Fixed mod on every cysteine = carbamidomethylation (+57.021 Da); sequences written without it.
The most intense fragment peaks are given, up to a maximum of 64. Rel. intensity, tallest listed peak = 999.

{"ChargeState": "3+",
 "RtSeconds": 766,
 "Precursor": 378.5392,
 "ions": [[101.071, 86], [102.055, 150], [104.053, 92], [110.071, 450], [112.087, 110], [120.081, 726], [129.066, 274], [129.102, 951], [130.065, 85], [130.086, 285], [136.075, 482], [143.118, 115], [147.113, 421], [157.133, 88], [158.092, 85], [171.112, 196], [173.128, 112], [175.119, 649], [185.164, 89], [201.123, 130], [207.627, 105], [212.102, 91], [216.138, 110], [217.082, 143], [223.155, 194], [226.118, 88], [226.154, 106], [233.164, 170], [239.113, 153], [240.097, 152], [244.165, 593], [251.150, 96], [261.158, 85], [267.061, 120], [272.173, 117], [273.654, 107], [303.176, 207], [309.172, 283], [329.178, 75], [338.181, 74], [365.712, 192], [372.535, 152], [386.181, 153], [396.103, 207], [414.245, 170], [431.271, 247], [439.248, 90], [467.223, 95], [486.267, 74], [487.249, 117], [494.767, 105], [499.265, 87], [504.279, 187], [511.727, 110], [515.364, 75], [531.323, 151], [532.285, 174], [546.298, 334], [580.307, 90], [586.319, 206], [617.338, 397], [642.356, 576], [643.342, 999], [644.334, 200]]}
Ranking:
* QQFLADKQR 0.99
Formula: C49H80N16O15; Mass error: -2.8 ppm; Cleavages seen: 7 of 8
Fragment annotation: a1 = 101.071, imm R-NH3 = 112.087, imm F = 120.081, y1-NH3 = 158.092, y1 = 175.119, y3-NH3++ = 207.627, y3++ = 216.138, b2-H2O = 239.113, b2-NH3 = 240.097, y4++ = 273.654, y2 = 303.176, y5++ = 309.172, y6++ = 365.712, precursor-H2O+++ = 372.535, b3-H2O = 386.181, y3-NH3 = 414.245, y3 = 431.271, y7++ = 439.248, y8-NH3++ = 494.767, b4-H2O = 499.265, y4 = 546.298, y5 = 617.338

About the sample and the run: Taxonomy: Homo sapiens. Sample conditions: material: ejaculated spermatozoa. Digestion was done with trypsin. Note that fragmentation was by HCD.